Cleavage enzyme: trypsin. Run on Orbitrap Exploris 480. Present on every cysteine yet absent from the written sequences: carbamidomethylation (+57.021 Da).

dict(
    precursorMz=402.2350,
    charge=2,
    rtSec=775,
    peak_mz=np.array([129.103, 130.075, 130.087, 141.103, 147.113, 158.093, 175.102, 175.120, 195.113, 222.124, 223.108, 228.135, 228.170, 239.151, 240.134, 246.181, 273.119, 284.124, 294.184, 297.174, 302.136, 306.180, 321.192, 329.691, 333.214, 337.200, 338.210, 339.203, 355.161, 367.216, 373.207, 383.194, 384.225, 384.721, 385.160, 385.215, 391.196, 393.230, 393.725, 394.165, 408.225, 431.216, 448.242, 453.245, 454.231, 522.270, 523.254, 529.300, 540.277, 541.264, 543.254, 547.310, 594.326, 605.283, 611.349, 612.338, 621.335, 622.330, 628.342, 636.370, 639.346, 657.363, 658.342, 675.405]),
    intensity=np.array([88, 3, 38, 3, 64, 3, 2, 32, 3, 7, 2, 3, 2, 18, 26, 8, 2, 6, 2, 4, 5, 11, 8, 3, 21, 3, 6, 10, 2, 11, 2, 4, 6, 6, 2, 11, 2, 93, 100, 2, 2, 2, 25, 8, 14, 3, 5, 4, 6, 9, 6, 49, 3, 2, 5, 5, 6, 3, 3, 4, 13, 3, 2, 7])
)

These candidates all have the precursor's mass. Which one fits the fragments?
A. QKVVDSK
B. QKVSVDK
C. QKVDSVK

The answer is C, QKVDSVK.

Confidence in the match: confident, 99%
Ions assigned:
y1 147.113
y2 246.181
y3 333.214
y4 448.242
y5 547.310
y6 675.405
y6++ 338.210
b6 657.363
y1-H2O 129.103
y1-NH3 130.087
y2-H2O 228.170
y4-NH3 431.216
y5-H2O 529.300
y6-NH3++ 329.691
b2-H2O 239.151
b2-NH3 240.134
b3-NH3 339.203
b4-H2O 453.245
b4-NH3 454.231
b5-H2O 540.277
b5-NH3 541.264
b6-H2O 639.346
p-H2O++ 393.230
p-NH3++ 393.725
VDS-H2O internal 284.124
VDS internal 302.136